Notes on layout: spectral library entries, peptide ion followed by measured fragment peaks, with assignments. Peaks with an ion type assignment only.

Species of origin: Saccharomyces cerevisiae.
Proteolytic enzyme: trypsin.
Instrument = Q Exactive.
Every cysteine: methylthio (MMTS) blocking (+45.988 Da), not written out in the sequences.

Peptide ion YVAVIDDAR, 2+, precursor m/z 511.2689
72.081 | 285 (V immonium);
86.097 | 1000 (L/I immonium);
136.075 | 348 (Y immonium);
175.118 | 158 (y1);
235.143 | 262 (a2);
246.155 | 104 (y2);
263.138 | 98 (b2);
589.289 | 70 (y5)
Assignment confidence: 99%